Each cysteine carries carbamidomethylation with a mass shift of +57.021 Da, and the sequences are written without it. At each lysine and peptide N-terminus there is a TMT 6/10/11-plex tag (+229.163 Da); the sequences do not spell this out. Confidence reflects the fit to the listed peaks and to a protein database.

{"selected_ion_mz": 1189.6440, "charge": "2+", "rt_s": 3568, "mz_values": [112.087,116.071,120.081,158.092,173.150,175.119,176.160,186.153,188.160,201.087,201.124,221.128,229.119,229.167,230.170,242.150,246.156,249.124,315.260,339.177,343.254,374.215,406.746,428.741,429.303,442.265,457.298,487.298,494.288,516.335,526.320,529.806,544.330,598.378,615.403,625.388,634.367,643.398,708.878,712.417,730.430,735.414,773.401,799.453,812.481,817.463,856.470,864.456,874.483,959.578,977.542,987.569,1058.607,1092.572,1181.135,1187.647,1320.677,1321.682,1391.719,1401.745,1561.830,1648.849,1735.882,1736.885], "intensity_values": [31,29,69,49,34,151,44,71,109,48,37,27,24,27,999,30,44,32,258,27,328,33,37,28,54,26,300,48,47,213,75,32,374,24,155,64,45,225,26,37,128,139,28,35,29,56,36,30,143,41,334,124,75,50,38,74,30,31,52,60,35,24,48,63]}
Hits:
1. INSVSSGLAEVDLETFLQAR: 0.99
Mods: only the fixed ones; Calculated mass: 2377.2692 Da; Error: +1.8 ppm; Protein's organism: Mus musculus; Order not shown by the fragments: none
Peak labels: 175.119 [y1], 246.156 [y2], 374.215 [y3], 487.298 [y4], 634.367 [y5], 735.414 [y6], 864.456 [y7], 977.542 [y8], 1092.572 [y9], 1320.677 [y11], 1391.719 [y12], 1561.830 [y14], 1648.849 [y15], 1735.882 [y16], 343.254 [b1], 457.298 [b2], 544.330 [b3], 643.398 [b4], 730.430 [b5], 817.463 [b6], 874.483 [b7], 987.569 [b8], 1058.607 [b9], 1187.647 [b10], 1401.745 [b12], 158.092 [y1-NH3], 526.320 [b3-H2O], 625.388 [b4-H2O], 712.417 [b5-H2O], 799.453 [b6-H2O], 856.470 [b7-H2O], 315.260 [a1], 429.303 [a2], 516.335 [a3], 615.403 [a4], 959.578 [a8], 1181.135 [precursor-NH3(2+)], 201.087 [int AE], 201.124 [int EV-CO], 221.128 [int TF-CO], 229.119 [int EV], 242.150 [int LQ], 249.124 [int TF], 112.087 [imm(R-NH3)], 120.081 [imm(F)], 230.170 [cleaved tag], 1321.682 [y11+i], 1736.885 [y16+i]

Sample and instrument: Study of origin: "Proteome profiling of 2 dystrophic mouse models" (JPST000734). The biological source of the sample is Mus musculus. Conditions of this sample: strain: C57BL/6 background; material: tibialis anterior muscle; health: mixed: healthy and Duchenne muscular dystrophy models; time: 80 weeks of age; multiplexed genotypes: wild type, mdx, mdx52 (3 mice each); fraction: IEF fraction 29. Enzyme: trypsin. Run on Q Exactive, fragmented with HCD.